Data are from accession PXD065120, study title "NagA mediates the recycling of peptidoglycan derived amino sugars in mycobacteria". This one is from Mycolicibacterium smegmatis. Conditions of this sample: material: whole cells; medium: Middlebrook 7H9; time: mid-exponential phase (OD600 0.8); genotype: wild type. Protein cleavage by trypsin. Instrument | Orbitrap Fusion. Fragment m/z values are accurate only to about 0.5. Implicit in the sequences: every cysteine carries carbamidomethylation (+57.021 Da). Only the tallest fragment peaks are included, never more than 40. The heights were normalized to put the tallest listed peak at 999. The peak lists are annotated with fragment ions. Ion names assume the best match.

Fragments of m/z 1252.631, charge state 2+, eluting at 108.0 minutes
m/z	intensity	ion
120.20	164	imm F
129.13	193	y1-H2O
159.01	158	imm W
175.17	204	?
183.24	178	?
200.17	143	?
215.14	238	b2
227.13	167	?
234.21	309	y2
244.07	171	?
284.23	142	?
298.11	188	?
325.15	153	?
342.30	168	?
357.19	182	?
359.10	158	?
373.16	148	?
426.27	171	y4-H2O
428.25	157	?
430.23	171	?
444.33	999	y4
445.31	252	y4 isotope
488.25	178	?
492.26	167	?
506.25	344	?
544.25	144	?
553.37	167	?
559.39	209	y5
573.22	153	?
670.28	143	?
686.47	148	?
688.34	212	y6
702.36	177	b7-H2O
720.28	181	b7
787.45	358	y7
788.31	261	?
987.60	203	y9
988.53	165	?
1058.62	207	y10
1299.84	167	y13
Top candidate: LTFGGEDIGWEGALATVVEDPLSK
Reliability: fairly confident
Modifications: none | Calculated monoisotopic mass: 2503.2482 Da | Share of listed intensity explained: 50% | Bond coverage: 10 of 23